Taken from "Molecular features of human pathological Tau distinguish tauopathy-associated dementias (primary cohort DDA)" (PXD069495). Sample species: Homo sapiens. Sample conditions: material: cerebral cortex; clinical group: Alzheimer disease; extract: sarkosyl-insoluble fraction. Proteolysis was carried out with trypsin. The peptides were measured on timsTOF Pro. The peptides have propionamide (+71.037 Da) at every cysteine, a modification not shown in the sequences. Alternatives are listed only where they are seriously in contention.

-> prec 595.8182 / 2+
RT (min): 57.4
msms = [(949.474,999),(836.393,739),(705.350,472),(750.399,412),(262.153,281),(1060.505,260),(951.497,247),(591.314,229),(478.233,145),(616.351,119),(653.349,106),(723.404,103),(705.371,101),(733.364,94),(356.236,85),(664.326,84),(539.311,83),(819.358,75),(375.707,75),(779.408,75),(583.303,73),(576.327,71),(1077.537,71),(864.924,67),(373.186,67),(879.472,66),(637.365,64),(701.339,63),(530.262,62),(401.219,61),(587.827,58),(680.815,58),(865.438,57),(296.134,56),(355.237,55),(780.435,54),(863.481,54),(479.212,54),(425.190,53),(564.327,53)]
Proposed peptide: LQLMNLTDSR
Assignment confidence: secure, 99%
Modifications: none
Molecular formula: C49H87N15O17S
Calculated mass: 1189.6125 Da
Intensity explained: 56%
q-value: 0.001
Source protein: Exportin-7 (XPO7, Q9UIA9)
Measured neutral mass: 1189.622 Da
Peptide ends: one end was not made by the enzyme
Order taken from the database: T7-D8, S9-R10
Marked peaks:
262.153,y2
478.233,y4
591.314,y5
705.350,y6
836.393,y7
949.474,y8
1077.537,y9
355.237,b3
819.358,y7-NH3
1060.505,y9-NH3
530.262,y9-H2O^2+